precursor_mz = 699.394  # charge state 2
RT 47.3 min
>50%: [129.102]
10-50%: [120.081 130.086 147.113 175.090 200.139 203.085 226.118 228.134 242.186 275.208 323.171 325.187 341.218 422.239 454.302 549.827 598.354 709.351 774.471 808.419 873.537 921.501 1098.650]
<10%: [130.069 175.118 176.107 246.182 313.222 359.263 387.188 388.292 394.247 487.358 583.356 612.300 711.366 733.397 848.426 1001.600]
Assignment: MAPPQVSAEVLKK
Confidence in the match: firm
PTMs: none
Chemical formula: C62H108N16O18S
Share of listed intensity explained: 57%
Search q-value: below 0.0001
Observed mass: 1396.773 Da
Order not fixed by the main ion series: M1-A2, S7-E9
Peak labels: y1-H2O (129.102) | y1-NH3 (130.086) | y1 (147.113) | a2 (175.090) | b2 (203.085) | y2 (275.208) | internal-PPQ (323.171) | internal-PQV (325.187) | internal-VSAE (387.188) | y3 (388.292) | internal-PPQV (422.239) | y4 (487.358) | y10++ (549.827) | y11++ (598.354) | internal-PQVSAE (612.300) | y7 (774.471) | y8 (873.537) | y9 (1001.600) | y10 (1098.650)

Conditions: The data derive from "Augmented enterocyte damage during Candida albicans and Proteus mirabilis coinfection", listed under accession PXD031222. The study covers Candida albicans and Proteus mirabilis HI4320. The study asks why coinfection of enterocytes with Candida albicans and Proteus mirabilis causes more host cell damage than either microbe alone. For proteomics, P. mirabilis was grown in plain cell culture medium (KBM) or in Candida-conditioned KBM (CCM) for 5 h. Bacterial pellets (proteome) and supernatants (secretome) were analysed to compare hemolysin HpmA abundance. Recorded for this sample: strain: HI4320; medium: KBM cell culture medium; treatment: none (unconditioned medium); time: 5 h. The digesting enzyme was trypsin. Which instrument? Q Exactive HF.